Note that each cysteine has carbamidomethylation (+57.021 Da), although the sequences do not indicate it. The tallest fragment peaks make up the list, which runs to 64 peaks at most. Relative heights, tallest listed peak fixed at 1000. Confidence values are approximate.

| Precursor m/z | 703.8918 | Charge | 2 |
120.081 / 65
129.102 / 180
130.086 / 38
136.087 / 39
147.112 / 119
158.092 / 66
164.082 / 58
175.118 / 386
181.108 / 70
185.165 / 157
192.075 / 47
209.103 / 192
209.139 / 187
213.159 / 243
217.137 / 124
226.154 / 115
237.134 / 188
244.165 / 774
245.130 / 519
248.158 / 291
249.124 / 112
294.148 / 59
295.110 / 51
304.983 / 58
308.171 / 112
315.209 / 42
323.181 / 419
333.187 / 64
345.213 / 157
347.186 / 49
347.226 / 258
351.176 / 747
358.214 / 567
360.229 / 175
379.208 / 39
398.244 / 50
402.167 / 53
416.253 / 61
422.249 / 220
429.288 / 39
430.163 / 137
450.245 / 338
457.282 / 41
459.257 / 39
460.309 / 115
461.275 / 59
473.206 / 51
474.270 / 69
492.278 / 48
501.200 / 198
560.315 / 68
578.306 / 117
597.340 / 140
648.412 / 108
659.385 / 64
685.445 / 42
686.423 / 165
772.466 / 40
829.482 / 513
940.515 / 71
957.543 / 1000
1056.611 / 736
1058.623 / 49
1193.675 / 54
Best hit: AAAHVQGLVQVASR, 0.99
PTMs: none
Formula: C60H103N21O18
Bonds covered: 9 of 13
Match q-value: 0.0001
Neutral mass: 1405.769 Da
Stretches of unproven order: Q10-V11, A12-S13
Explained peaks:
175.12,y1
333.19,y3
560.32,y5
659.39,y6
772.47,y7
829.48,y8
957.54,y9
1056.61,y10
1193.68,y11
597.34,y11 2+
351.18,b4
450.25,b5
578.31,b6
158.09,y1-NH3
940.52,y9-NH3
323.18,a4
422.25,a5
308.17,internal AHV
379.21,internal AAHV

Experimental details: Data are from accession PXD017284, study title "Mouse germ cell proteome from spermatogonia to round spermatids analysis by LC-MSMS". The sample material stems from Mus musculus. Experimental condition: material: male germ cells; fraction: fraction 5. The protease used was trypsin. MS instrument: Q Exactive HF | fragmentation: HCD.